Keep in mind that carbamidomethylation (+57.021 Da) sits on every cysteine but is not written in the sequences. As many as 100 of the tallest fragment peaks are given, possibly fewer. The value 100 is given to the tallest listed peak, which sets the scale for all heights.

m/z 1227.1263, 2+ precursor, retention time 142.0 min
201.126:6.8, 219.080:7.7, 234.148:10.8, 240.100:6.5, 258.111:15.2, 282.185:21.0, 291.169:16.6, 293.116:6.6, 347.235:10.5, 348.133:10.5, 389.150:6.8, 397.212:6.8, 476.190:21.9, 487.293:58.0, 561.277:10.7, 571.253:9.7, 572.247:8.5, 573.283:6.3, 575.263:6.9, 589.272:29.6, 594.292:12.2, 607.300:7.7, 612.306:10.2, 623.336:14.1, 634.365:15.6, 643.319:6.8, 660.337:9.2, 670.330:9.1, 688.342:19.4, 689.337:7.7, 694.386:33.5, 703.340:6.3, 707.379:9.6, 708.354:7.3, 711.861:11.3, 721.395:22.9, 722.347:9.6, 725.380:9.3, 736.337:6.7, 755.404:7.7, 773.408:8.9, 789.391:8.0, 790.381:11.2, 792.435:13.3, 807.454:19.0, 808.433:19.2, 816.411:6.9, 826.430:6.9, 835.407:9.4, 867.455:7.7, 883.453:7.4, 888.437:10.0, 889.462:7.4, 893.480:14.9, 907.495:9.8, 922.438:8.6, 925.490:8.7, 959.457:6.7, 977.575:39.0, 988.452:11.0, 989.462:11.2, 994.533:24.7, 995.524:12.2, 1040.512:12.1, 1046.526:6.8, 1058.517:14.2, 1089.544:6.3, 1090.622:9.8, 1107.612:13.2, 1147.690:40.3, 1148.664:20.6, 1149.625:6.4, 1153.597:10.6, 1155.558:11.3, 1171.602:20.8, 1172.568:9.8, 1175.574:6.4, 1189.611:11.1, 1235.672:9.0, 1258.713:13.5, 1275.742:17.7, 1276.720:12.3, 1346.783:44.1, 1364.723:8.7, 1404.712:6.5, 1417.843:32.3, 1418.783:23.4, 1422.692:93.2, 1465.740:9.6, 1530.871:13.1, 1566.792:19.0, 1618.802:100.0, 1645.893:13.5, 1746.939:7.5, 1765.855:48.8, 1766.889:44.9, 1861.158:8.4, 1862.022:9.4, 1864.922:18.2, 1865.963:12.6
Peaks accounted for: {"607.30": "y(5)", "867.46": "y(7) +FL", "995.52": "y(8) +Q", "1155.56": "y(9) +C", "1422.69": "y(12) +PGI", "711.86": "y(12)++", "1618.80": "y(14) +PV", "1765.86": "y(15) +F", "883.45": "y(15)++", "1864.92": "y(16) +V", "219.08": "b(2) +SM", "476.19": "b(4) +EQ", "589.27": "b(5) +I", "688.34": "b(6) +V", "835.41": "b(7) +F", "703.34": "y(6)-NH3", "1404.71": "y(12)-H2O", "571.25": "b(5)-H2O", "572.25": "b(5)-NH3", "670.33": "b(6)-H2O", "561.28": "a(5)", "389.15": "internal-MEQ"}
Possible peptides: {"SMEQIVFPVPGICQFLTEETK": "high"}
Elemental formula: C110H173N25O34S2; Explained intensity: 30%; Bond coverage: 10 of 20; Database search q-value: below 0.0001; Source protein: Inositol 1,4,5-trisphosphate-gated calcium channel ITPR3 (ITPR3, Q14573); Location: 2132-2152; Protein's organism: Homo sapiens; Order not shown by the fragments: S1-M2, E3-Q4, P8-V9, P10-I12, F15-L16, T17-K21

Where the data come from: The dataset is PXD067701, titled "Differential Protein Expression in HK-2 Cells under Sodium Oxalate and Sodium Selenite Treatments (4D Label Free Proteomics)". Sample species: Homo sapiens. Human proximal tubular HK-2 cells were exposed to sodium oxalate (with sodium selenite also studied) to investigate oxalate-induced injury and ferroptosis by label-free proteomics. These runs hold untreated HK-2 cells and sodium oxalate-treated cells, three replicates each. Experimental condition: strain: HK-2; material: cells. Protein cleavage by trypsin. Note that the data were acquired on Q Exactive with HCD fragmentation.